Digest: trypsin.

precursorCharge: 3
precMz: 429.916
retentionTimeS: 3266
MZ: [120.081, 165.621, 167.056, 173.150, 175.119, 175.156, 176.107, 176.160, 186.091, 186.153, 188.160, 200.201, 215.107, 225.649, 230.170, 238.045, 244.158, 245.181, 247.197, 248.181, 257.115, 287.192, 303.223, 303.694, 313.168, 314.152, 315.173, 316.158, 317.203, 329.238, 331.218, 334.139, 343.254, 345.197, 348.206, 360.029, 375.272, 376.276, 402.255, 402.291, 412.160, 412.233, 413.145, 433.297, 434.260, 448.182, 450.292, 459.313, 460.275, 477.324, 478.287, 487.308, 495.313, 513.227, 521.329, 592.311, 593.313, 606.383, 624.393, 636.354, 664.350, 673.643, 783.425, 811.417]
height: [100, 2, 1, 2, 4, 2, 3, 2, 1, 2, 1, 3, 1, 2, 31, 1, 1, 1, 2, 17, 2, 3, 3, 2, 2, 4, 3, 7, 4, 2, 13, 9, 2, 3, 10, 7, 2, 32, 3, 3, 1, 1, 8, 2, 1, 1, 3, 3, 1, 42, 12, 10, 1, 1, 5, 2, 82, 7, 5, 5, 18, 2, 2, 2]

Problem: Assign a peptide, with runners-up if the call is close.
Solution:
#1 (+229.16)-TFDAFTK(+229.16) | 99%

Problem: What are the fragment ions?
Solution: 120.081 F immonium, 230.170 intact tag, 303.223 a1, 303.694 y3-18^2, 331.218 b1, 334.139 int. FDA, 376.276 y1, 450.292 a2, 459.313 y2-18, 460.275 b2-18, 477.324 y2, 478.287 b2, 593.313 b3, 606.383 y3-18, 624.393 y3, 636.354 a4, 664.350 b4, 783.425 a5, 811.417 b5

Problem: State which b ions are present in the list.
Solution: b1, b2, b3, b4 and b5.

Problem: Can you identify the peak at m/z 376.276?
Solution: Assignment for m/z 376.276: y1, i.e. the last residue (K), charge 1+.

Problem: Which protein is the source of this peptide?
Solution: C-phycocyanin beta subunit (cpcB1, P06539), residues 2 to 8 (shared; other genes: 1).

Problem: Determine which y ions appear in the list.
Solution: y1, y2 and y3.